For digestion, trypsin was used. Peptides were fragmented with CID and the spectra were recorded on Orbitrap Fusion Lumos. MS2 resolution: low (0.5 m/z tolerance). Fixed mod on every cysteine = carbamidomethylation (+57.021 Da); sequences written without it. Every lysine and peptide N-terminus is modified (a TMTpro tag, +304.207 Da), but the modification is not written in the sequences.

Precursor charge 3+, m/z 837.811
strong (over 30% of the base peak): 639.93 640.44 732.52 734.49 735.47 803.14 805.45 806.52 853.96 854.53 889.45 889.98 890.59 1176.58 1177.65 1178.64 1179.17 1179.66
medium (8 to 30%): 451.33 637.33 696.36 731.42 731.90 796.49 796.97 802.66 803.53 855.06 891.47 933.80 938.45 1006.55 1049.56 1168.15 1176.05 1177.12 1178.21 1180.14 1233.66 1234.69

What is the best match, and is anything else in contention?
- PVTEKDLAEDAPWK, probability 99%

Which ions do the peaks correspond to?
451.33 is y1 | 637.33 is y2 | 734.49 is y3 | 805.45 is y4 | 1049.56 is y6 | 1233.66 is y8 | 731.42 is b4 | 639.93 is b6^2 | 696.36 is b7^2 | 731.90 is b8^2 | 796.49 is b9^2 | 853.96 is b10^2 | 889.98 is b11^2 | 938.45 is b12^2 | 735.47 is y3 13C | 806.52 is y4 13C | 1234.69 is y8 13C

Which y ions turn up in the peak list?
y1, y2, y3, y4, y6 and y8.

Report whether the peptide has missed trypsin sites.
The number of missed sites is 1: after K5.

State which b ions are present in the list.
b4, b6, b7, b8, b9, b10, b11 and b12.